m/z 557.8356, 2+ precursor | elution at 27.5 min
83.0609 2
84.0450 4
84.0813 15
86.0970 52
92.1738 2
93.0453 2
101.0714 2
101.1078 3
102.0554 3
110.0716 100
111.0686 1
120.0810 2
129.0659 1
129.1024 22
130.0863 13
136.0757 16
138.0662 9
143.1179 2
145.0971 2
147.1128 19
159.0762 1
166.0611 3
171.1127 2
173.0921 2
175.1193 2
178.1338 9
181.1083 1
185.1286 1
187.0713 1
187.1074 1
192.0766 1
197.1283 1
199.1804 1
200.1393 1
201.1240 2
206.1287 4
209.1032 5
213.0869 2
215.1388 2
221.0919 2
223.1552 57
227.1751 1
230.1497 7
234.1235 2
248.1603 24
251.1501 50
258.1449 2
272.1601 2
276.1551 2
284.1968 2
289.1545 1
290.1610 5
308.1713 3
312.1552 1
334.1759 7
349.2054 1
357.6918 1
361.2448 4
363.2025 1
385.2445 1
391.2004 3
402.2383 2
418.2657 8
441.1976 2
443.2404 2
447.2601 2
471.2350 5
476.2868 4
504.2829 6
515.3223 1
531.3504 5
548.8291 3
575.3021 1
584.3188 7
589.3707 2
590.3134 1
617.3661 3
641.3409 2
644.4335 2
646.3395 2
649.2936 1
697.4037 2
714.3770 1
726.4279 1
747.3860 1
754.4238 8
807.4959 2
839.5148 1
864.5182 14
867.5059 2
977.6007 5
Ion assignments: 147.1128 (y1 +K), 248.1603 (y2 +T), 361.2448 (y3 +I), 418.2657 (y4 +G), 531.3504 (y5 +L), 644.4335 (y6 +I), 807.4959 (y7 +Y), 864.5182 (y8 +G), 977.6007 (y9 +L), 251.1501 (b2 +HL), 308.1713 (b3 +G), 471.2350 (b4 +Y), 584.3188 (b5 +I), 697.4037 (b6 +L), 349.2054 (b6 2+), 754.4238 (b7 +G), 867.5059 (b8 +I), 129.1024 (y1-H2O), 130.0863 (y1-NH3), 230.1497 (y2-H2O), 290.1610 (b3-H2O), 223.1552 (a2), 443.2404 (a4), 726.4279 (a7), 839.5148 (a8), 548.8291 (p-H2O 2+), 143.1179 (int. LG-CO), 171.1127 (int. LG), 197.1283 (int. IT-H2O), 199.1804 (int. IL-CO), 215.1388 (int. IT), 221.0919 (int. GY), 227.1751 (int. IL), 272.1601 (int. GIT), 284.1968 (int. ILG), 334.1759 (int. LGY), 385.2445 (int. LGIT), 447.2601 (int. LGYI), 84.0813 (K-NH3 immonium), 86.0970 (L/I immonium), 101.1078 (K immonium), 110.0716 (H immonium), 136.0757 (Y immonium)
Best candidate: HLGYILGITK (high)
Modified residues: none
Elemental formula: C53H87N13O13
Monoisotopic mass: 1113.6546 Da
Intensity explained: 82%
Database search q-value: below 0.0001
Source protein: Adenylosuccinate synthetase (purA, B6EMQ2)

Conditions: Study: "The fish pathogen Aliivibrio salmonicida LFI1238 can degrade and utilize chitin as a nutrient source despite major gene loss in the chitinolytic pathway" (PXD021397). Sample source (organism): Aliivibrio salmonicida LFI1238. Experimental condition: strain: LFI1238; medium: minimal medium with 1% beta-chitin as sole carbon source; time: mid-exponential phase. Enzyme used for proteolysis: trypsin. Which instrument and fragmentation? Q Exactive and HCD.